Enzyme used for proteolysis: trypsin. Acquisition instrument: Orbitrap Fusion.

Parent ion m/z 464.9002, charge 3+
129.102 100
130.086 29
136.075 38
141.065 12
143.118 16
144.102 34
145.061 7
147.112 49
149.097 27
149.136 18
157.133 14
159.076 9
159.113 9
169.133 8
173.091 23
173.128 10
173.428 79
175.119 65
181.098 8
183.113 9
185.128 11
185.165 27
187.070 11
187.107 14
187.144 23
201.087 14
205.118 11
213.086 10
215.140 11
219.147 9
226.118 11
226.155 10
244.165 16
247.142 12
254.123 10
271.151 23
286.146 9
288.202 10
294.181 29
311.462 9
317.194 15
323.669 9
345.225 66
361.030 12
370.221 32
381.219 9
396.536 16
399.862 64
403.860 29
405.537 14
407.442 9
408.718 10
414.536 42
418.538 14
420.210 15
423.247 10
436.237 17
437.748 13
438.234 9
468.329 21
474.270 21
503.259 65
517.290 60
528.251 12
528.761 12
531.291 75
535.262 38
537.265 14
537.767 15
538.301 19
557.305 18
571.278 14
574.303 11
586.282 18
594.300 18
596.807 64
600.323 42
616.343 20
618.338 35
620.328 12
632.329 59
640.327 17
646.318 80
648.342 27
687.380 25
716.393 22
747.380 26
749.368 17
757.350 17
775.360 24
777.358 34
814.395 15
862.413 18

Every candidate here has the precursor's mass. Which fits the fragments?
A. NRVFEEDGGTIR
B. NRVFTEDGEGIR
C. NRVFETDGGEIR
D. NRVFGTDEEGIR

Candidate B: NRVFTEDGEGIR. Matching b and y ions: 7 for A, 13 for B, 11 for C and 8 for D.

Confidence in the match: very high
Peak assignments: 175.12 is y1 | 254.12 is b2-NH3 | 271.15 is b2 | 288.20 is y2 | 345.23 is y3 | 370.22 is b3 | 474.27 is y4 | 517.29 is b4 | 531.29 is y5 | 600.32 is b5-H2O | 618.34 is b5 | 646.32 is y6 | 747.38 is b6 | 757.35 is y7-H2O | 775.36 is y7 | 862.41 is b7